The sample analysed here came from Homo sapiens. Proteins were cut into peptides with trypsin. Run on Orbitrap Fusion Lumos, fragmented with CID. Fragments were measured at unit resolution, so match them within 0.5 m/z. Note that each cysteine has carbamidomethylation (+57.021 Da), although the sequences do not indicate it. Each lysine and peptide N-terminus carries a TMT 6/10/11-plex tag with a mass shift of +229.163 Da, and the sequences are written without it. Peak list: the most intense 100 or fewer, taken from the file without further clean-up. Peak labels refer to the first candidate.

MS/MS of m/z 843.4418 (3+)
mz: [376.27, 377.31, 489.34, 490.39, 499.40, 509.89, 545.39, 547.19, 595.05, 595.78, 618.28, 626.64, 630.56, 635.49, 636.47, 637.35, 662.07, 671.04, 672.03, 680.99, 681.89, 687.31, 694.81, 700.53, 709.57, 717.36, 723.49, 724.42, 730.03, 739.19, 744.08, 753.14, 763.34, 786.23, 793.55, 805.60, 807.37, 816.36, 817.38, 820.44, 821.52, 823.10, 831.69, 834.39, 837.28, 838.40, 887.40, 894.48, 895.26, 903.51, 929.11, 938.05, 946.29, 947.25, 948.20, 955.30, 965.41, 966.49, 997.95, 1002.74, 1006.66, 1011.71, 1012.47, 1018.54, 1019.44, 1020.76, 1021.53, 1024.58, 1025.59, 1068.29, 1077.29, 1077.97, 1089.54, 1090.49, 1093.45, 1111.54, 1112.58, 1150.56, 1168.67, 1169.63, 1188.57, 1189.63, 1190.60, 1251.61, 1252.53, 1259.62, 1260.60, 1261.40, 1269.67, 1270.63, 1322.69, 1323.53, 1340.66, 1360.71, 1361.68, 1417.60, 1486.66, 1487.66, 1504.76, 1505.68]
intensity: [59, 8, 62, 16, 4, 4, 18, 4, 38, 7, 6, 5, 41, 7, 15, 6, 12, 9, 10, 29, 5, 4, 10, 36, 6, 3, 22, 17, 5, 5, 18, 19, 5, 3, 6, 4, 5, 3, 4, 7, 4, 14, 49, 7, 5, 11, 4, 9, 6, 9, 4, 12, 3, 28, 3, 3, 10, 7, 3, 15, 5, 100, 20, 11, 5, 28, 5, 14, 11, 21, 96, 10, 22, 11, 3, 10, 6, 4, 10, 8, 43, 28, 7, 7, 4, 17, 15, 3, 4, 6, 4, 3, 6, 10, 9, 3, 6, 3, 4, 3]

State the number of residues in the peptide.
20 residues in total.

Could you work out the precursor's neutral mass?
Result 2527.304 Da; calc: (m/z − 1.00728) × 3.

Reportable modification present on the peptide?
No, none.

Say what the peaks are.
376.27 -> y1 +K; 489.34 -> y2 +L; 636.47 -> y3 +F; 723.49 -> y4 +S; 838.40 -> y5 +D; 1024.58 -> y6 +W; 1111.54 -> y7 +S; 1168.67 -> y8 +G; 1269.67 -> y9 +T; 1340.66 -> y10 +A; 671.04 -> y10²⁺; 965.41 -> y16²⁺; 499.40 -> b3 +LGV; 887.40 -> b7; 1018.54 -> b8 +M; 1089.54 -> b9 +A; 545.39 -> b9²⁺; 1188.57 -> b10 +V; 595.05 -> b10²⁺; 1259.62 -> b11 +A; 630.56 -> b11²⁺; 1360.71 -> b12 +T; 680.99 -> b12²⁺; 1504.76 -> b14 +GS; 753.14 -> b14²⁺; 903.51 -> b16²⁺ +WD; 947.25 -> b17²⁺ +S; 1020.76 -> b18²⁺ +F; 1077.29 -> b19²⁺ +L; 820.44 -> y5-H2O; 1150.56 -> y8-H2O; 1251.61 -> y9-H2O; 1322.69 -> y10-H2O; 662.07 -> y10-H2O²⁺; 672.03 -> b12-H2O²⁺; 700.53 -> b13-H2O²⁺; 744.08 -> b14-H2O²⁺; 894.48 -> b16-H2O²⁺; 938.05 -> b17-H2O²⁺; 1011.71 -> b18-H2O²⁺; 1068.29 -> b19-H2O²⁺; 377.31 -> y1 iso1; 490.39 -> y2 iso1; 637.35 -> y3 iso1; 1019.44 -> b8 iso1; 1025.59 -> y6 iso1; 1090.49 -> b9 iso1; 1112.58 -> y7 iso1; 1169.63 -> y8 iso1; 1189.63 -> b10 iso1; 1252.53 -> y9-H2O iso1; 1260.60 -> b11 iso1; 1323.53 -> y10-H2O iso1; 1361.68 -> b12 iso1; 1505.68 -> b14 iso1

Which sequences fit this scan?
1. LGVTDDGMAVATGSWDSFLK, 99%